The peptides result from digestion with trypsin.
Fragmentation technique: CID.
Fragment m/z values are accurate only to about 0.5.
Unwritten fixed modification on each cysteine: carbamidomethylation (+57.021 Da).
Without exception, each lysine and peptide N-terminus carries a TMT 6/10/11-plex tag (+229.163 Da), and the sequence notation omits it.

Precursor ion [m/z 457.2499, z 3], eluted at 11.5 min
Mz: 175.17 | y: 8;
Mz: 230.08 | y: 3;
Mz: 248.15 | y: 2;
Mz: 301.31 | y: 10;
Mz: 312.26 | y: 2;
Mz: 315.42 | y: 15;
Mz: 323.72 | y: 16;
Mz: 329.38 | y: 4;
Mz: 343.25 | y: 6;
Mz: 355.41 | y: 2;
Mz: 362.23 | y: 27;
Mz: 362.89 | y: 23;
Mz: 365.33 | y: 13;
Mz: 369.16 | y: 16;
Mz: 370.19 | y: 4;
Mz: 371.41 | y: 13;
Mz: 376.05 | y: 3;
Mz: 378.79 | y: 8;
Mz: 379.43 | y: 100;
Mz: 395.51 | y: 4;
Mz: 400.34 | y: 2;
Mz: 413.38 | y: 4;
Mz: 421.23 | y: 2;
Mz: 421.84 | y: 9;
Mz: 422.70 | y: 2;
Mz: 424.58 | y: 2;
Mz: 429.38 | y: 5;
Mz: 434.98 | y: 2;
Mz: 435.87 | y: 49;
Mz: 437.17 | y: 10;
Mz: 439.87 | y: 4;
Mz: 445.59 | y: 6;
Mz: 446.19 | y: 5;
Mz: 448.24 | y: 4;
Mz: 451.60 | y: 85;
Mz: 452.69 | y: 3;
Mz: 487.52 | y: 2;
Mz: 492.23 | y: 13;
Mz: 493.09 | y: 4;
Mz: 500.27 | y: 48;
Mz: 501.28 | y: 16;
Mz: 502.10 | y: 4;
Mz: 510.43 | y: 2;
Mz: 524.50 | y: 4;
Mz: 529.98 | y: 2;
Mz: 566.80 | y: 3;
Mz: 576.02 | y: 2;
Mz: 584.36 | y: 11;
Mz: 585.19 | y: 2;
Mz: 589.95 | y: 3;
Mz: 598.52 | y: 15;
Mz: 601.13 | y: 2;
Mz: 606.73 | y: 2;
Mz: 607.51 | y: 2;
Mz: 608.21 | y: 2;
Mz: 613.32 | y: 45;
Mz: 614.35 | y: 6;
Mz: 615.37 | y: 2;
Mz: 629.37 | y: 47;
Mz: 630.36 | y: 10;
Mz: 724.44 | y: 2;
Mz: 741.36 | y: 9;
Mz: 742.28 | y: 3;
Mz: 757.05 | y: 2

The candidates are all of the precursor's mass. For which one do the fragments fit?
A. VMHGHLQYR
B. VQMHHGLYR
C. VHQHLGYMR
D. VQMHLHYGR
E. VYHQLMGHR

Which one? E, VYHQLMGHR. Per candidate, the matched b and y ions number 4 for A, 5 for B, 6 for C, 5 for D and 17 for E.

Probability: 99%
Annotated peaks: y1 175.17, a1 301.31, b3^2 315.42, b1 329.38, y3 369.16, y6^2 371.41, b4^2 379.43, b5^2 435.87, y7^2 439.87, p-H2O^3 451.60, b2 or b6-H2O^2 492.23, y4 500.27, b8^2 598.52, y5 613.32, y5 M+1 614.35, b3 629.37, b3 M+1 630.36, y6 741.36, y6 M+1 742.28